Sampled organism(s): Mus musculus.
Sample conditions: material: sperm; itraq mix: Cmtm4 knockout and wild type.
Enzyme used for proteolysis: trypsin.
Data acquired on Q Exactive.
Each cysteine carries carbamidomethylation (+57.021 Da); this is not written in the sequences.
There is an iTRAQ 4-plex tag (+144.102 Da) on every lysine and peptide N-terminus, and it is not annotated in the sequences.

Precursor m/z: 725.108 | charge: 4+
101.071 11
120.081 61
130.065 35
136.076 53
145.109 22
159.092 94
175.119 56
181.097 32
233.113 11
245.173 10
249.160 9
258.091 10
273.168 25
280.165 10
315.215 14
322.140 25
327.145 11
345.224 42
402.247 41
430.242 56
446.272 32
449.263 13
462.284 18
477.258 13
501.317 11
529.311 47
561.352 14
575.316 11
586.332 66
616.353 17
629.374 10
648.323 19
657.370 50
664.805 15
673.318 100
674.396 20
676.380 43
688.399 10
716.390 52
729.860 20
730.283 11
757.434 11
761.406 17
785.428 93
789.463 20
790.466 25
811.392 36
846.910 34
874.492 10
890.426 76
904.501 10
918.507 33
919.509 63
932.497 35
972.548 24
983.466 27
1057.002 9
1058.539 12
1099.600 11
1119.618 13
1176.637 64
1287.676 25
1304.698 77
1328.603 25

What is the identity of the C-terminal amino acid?
R = arginine.

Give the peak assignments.
175.119 (y1 +R); 345.224 (y3 +AV); 616.353 (y5 +RD); 673.318 (y11²⁺); 729.860 (y12²⁺ +I); 811.392 (y13²⁺ +Y); 846.910 (y14²⁺ +A); 890.426 (y15²⁺ +S); 983.466 (y16²⁺ +W); 1057.002 (y17²⁺ +F); 430.242 (b3 +DGL); 529.311 (b4 +V); 586.332 (b5 +G); 657.370 (b6 +A); 785.428 (b7 +Q); 932.497 (b8 +F); 1328.603 (y11-NH3); 664.805 (y11-NH3²⁺); 402.247 (a3); 501.317 (a4); 629.374 (a6); 757.434 (a7); 904.501 (a8); 258.091 (PC internal); 322.140 (SAY internal); 730.283 (PCQTQD internal); 101.071 (Imm-Q); 120.081 (Imm-F); 136.076 (Imm-Y); 159.092 (Imm-W); 145.109 (whole tag)

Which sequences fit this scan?
* DGLVGAQFWSAYIPCQTQDRDAVR	0.99

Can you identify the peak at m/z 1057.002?
The peak at m/z 1057.002 belongs to y17²⁺, i.e. the last 17 residues (FWSAYIPCQTQDRDAVR), charge 2+.

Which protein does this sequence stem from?
Dipeptidase 3 (Dpep3, Q9DA79), residues 129 to 152.